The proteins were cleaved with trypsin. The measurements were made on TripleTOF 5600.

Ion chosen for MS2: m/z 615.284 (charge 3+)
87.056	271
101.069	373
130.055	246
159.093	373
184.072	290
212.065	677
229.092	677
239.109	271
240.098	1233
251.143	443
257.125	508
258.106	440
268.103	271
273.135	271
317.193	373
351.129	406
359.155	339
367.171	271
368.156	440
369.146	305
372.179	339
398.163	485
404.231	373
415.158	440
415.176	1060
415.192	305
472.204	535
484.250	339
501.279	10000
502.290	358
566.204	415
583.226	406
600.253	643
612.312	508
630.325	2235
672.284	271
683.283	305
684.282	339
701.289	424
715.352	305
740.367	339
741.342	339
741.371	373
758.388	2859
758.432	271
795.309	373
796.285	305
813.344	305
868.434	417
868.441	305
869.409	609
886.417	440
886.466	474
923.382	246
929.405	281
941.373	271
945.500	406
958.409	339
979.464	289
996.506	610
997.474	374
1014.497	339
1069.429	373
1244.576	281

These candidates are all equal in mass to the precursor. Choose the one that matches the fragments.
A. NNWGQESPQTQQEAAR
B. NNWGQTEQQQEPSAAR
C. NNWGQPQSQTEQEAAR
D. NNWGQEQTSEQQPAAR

Chosen: B (NNWGQTEQQQEPSAAR). b and y ions that find a matching peak: 5 for A, 13 for B, 5 for C and 6 for D.

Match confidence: 99%
Ion assignments:
mz,ion
87.056,a1+
159.093,immonium W
212.065,b2-NH3+
229.092,b2+
251.143,y5++
257.125,int. QQ
317.193,y3+
359.155,int. QTE
404.231,y4+
415.176,b3+
484.250,y5-NH3+
501.279,y5+
583.226,b5-NH3+
600.253,b5+
612.312,y6-H2O+
630.325,y6+
683.283,b6-H2O+
684.282,b6-NH3+
701.289,b6+
740.367,y7-H2O+
741.342,y7-NH3+
758.388,y7+
868.434,y8-H2O+
869.409,y8-NH3+
941.373,b8-NH3+
958.409,b8+
997.474,y9-NH3+
1014.497,y9+
1069.429,b9-NH3+
1244.576,y11+